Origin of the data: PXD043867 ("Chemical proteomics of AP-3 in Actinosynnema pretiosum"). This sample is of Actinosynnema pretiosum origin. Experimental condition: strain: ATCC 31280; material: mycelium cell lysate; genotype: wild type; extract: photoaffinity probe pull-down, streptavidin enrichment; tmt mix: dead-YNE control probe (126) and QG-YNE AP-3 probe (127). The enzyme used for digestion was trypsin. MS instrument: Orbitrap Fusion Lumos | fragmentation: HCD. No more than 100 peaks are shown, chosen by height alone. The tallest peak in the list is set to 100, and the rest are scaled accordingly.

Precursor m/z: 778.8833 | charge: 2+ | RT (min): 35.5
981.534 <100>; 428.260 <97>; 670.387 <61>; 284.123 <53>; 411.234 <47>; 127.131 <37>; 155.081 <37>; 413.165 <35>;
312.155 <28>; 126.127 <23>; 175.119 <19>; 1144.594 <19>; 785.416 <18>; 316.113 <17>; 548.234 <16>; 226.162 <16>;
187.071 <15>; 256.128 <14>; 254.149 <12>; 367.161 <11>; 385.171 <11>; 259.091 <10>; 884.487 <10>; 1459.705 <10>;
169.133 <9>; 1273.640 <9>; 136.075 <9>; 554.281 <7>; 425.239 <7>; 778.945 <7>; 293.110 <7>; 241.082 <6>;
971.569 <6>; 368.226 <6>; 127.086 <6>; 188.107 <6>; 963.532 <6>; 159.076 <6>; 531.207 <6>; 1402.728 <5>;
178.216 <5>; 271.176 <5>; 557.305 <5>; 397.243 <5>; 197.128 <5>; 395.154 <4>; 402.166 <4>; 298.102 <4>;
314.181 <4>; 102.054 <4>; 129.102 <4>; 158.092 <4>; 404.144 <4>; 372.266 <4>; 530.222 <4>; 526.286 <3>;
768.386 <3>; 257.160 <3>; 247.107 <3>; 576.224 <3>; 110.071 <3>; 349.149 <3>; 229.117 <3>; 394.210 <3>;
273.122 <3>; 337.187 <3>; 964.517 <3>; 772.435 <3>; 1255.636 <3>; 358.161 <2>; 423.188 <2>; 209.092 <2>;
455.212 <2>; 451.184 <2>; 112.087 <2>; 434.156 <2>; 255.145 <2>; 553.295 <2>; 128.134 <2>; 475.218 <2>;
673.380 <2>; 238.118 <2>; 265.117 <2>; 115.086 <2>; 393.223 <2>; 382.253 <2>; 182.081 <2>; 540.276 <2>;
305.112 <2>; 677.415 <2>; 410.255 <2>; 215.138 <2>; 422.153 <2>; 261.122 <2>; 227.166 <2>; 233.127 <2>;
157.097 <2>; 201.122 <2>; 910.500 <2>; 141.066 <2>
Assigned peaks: 175.12 y1 | 428.26 y4 | 557.31 y5 | 670.39 y6 | 785.42 y7 | 884.49 y8 | 981.53 y9 | 1144.59 y10 | 1273.64 y11 | 1459.71 y13 | 155.08 b2 | 284.12 b3 | 413.17 b4 | 576.22 b5 | 158.09 y1-17 | 257.16 y2-17 | 314.18 y3-17 | 411.23 y4-17 | 540.28 y5-17 | 768.39 y7-17 | 963.53 y9-18 | 964.52 y9-17 | 1255.64 y11-18 | 395.15 b4-18 | 127.09 a2 | 256.13 a3 | 385.17 a4 | 548.23 a5 | 129.10 internal GV-28 | 157.10 internal GV | 159.08 internal GE-28 | 169.13 internal PV-28 | 187.07 internal GE | 197.13 internal PV | 201.12 internal DL-28 | 229.12 internal DL | 233.13 internal YP-28 | 241.08 internal EE-18 | 254.15 internal PGV | 259.09 internal EE | 261.12 internal YP | 265.12 internal EY-28 | 293.11 internal EY | 298.10 internal GEE-18 | 312.16 internal PVD | 316.11 internal GEE | 358.16 internal DLE | 404.14 internal EEY-18 | 422.15 internal EEY | 425.24 internal PVDL | 455.21 internal DLEP | 475.22 internal YPVD | 554.28 internal PVDLE | 102.05 imm E | 112.09 imm R-17 | 136.08 imm Y
Peptide call: PGEEYPVDLEPGVR [firm, 99%]
Modifications: none
Calculated mass: 1555.7518 Da
Backbone bonds with an ion: 11 of 13
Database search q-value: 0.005
From protein: Pyruvate carboxylase (KCV87_26065, A0AA45R2K7)
Position in protein: 992-1005
Observed mass: 1555.752 Da